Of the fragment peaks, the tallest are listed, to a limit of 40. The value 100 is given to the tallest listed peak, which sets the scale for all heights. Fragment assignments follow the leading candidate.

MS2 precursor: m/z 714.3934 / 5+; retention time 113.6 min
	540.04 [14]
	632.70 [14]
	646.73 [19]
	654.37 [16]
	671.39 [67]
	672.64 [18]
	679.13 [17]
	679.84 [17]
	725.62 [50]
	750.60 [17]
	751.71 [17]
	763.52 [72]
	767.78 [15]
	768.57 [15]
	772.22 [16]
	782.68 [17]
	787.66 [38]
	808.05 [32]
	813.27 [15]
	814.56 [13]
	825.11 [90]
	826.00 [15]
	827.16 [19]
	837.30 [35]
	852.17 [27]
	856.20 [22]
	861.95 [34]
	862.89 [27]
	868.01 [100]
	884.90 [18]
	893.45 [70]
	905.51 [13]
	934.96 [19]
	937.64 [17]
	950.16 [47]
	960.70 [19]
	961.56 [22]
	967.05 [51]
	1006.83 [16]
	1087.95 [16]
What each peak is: 654.37 (b6-NH3); 671.39 (b6); 725.62 (y18^3+); 750.60 (y12^2+ or b7-H2O); 763.52 (y19^3+); 808.05 (y13^2+); 825.11 (y21^3+); 827.16 (b15-H2O^2+); 893.45 (y15^2+); 905.51 (y23^3+); 1087.95 (y18^2+)
Possible identities:
1. DSKINLPSLQNALYLLGIDEQQQKKLLENKN: fairly confident
Error: -0.1 ppm
Cleavages seen: 7 of 30
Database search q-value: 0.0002
Protein match: Probable phosphoserine phosphatase (SPBC3H7.07c, O74382)
Protein positions: 268-298
Order not shown by the fragments: D1-L6, P7-S8, L9-Q10, N11-A12, Y14-L16, G17-I18, D19-N31

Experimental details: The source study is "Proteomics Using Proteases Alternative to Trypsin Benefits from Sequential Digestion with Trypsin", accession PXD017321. Organism(s): Schizosaccharomyces pombe OY26. MS instrument: LTQ Orbitrap Elite | fragmentation: CID. Fragments were measured at unit resolution, so match them within 0.5 m/z.